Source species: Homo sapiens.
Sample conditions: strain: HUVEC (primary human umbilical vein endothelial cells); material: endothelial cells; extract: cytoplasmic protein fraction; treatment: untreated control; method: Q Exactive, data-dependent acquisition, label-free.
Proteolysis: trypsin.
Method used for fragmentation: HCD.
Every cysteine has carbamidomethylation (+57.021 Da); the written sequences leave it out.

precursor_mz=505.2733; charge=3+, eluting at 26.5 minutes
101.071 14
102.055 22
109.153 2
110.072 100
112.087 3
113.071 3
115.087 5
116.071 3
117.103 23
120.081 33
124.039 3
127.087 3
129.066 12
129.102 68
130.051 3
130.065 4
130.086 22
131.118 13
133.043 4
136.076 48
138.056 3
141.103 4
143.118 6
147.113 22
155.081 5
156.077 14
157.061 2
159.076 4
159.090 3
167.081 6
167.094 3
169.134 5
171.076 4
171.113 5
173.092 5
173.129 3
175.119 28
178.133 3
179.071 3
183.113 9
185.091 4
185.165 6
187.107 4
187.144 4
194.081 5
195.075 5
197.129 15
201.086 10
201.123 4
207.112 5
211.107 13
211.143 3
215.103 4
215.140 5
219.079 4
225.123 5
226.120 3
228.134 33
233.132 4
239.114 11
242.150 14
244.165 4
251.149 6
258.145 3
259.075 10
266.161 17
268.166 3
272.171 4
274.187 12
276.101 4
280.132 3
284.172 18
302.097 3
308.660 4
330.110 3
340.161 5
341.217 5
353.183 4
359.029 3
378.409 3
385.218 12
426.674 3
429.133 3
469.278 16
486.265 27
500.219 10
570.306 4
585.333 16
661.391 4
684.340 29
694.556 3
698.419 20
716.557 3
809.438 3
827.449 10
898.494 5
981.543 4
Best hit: VQLQM[Oxidation]AELVTTHK
Match confidence: 99%
Chemical formula: C65H112N18O21S; Monoisotopic mass: 1512.7970 Da; Explained intensity: 49%; Species: Homo sapiens; Observed mass: 1512.798 Da
Interpreted peaks:
110.072,imm H
129.102,y(1)-18
228.134,b(2)
684.340,b(12)^2
486.265,y(4)
147.113,y(1)
130.086,y(1)-17
102.055,imm E
698.419,y(6)
284.172,y(2)
266.161,y(2)-18
585.333,y(5)
469.278,b(4)
101.071,imm Q
211.107,b(2)-17
385.218,y(3)
827.449,y(7)
341.217,b(3)
340.161,int TTH
898.494,y(8)
809.438,y(7)-18